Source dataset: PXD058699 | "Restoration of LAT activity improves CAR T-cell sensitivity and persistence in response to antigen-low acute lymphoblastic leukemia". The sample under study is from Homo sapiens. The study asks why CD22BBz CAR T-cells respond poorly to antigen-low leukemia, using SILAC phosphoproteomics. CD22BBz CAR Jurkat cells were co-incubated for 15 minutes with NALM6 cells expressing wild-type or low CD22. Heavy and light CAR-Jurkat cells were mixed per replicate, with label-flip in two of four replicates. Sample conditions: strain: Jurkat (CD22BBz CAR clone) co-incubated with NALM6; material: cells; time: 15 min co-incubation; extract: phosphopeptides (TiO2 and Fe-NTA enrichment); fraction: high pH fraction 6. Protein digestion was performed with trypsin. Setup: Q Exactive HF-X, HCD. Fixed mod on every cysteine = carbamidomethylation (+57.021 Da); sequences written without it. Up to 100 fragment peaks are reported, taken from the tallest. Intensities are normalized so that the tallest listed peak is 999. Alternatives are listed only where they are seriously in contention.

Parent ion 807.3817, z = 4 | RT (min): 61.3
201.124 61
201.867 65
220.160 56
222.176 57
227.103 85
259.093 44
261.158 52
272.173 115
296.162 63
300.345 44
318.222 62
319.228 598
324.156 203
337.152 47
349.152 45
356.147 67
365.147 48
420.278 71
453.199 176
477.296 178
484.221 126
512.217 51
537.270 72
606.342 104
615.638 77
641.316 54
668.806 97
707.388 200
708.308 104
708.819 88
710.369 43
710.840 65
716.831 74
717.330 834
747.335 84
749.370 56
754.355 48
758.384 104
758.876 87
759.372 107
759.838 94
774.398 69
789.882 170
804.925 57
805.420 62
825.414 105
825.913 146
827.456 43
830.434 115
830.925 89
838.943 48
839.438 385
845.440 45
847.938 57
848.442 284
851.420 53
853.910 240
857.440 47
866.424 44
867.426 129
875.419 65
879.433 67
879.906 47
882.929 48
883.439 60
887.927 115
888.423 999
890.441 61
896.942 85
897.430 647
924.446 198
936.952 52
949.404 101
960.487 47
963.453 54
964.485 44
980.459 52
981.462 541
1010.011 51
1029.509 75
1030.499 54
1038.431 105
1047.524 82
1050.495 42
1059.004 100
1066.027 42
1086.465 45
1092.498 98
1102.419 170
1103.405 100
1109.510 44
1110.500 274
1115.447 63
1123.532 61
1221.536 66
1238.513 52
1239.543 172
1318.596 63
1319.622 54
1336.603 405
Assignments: 222.176 y2 | 319.228 y3 | 420.278 y4 | 477.296 y5 | 606.342 y6 | 707.388 y7 | 867.426 y8 | 924.446 y9 | 981.462 y10 | 1110.500 y11 | 1239.543 y12 | 1336.603 y13 | 668.806 y13^2+ | 717.330 y14^2+ | 710.840 y28^4+ | 220.160 b2 | 747.335 b6 | 949.404 b8 | 641.316 b11^2+ | 754.355 b13^2+ | 789.882 b14^2+ | 825.414 b15^2+ | 853.910 b16^2+ | 897.430 b17^2+ | 1059.004 b20^2+ | 1123.532 b21^2+ | 963.453 y10-H2O | 1092.498 y11-H2O | 1221.536 y12-H2O | 1318.596 y13-H2O | 708.819 y14-NH3^2+ | 851.420 b8-H3PO4 | 804.925 b16-H3PO4^2+ | 848.442 b17-H3PO4^2+ | 888.423 b17-H2O^2+ | 936.952 b18-H2O^2+ | 1010.011 b20-H3PO4^2+ | 1050.495 b20-NH3^2+ | 227.103 int PE | 259.093 int EE | 324.156 int PPE | 356.147 int PEE | 453.199 int PPEE | 805.420 b16-H3PO4^2+ M+1 | 825.913 b15^2+ M+1
Possible identities:
- K[+4.0251]SS[+79.9663]FNVSDVAR[+6.0201]PEAAGSPPEEGGCTEGTPAK[+4.0251]: 70%
- K[+4.0251]S[+79.9663]SFNVSDVAR[+6.0201]PEAAGSPPEEGGCTEGTPAK[+4.0251]: 15%
- K[+4.0251]SSFNVS[+79.9663]DVAR[+6.0201]PEAAGSPPEEGGCTEGTPAK[+4.0251]: 10%
The fragments leave the site open.
Protein: Rho GTPase-activating protein 45 (ARHGAP45, Q92619)
Location: 576-606
Organism: Homo sapiens
Observed mass: 3225.498 Da